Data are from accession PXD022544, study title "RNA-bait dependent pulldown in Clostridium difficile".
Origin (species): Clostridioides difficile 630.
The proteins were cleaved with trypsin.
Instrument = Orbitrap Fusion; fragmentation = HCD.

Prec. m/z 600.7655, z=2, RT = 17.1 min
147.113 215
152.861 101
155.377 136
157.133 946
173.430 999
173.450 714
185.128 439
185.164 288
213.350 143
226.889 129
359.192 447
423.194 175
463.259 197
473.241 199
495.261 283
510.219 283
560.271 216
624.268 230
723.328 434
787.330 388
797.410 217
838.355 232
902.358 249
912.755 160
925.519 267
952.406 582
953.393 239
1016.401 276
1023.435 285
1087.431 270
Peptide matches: {"IANDYNSM(ox)EK": "99%"}
PTMs: oxidation on M8; Precursor mass error: +3.0 ppm; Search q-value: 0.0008; Protein match: Vitamin B12-dependent ribonucleotide reductase (CD630_12610, Q18BC3); Residues: 46-55; Taxon: Clostridioides difficile; Measured neutral mass: 1199.516 Da
Peak assignments: a2 = 157.133; y8-64 = 952.406; y3-64 = 359.192; b2 = 185.128; y6-64 = 723.328; y6 = 787.330; y9-64 = 1023.435; y4 = 510.219; y8 = 1016.401; y9 = 1087.431; y7 = 902.358; y7-64 = 838.355; y5 = 624.268; y5-64 = 560.271; y1 = 147.113; y3 = 423.194